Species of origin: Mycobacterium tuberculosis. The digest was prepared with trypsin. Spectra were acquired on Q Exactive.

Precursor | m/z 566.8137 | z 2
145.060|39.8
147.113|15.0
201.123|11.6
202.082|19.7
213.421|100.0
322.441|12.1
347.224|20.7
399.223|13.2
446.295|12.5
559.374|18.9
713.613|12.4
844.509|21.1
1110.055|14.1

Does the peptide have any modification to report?
No, none.

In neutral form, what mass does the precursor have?
Multiplying (m/z − 1.00728) by 2 gives a neutral mass of 1131.613 Da.

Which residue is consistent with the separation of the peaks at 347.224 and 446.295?
For a gap of 99.071, the match is valine (V), with residue mass 99.068.

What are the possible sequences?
{"SGGSGDLLVTVK": "99%"}

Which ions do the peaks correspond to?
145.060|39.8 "b(2)"
147.113|15.0 "y(1)"
201.123|11.6 "int(VT)"
202.082|19.7 "b(3)"
213.421|100.0 "none"
322.441|12.1 "none"
347.224|20.7 "y(3)"
399.223|13.2 "int(GDLL)"
446.295|12.5 "y(4)"
559.374|18.9 "y(5)"
713.613|12.4 "none"
844.509|21.1 "y(8)"
1110.055|14.1 "none"

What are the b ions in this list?
b2 and b3.

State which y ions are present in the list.
y1, y3, y4, y5 and y8.

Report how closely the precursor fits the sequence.
The calculated m/z equals 566.8141; accordingly, the error equals -0.6 ppm.

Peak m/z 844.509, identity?
The signal at m/z 844.509 is annotated y(8): the last 8 residues (GDLLVTVK), charge 1+.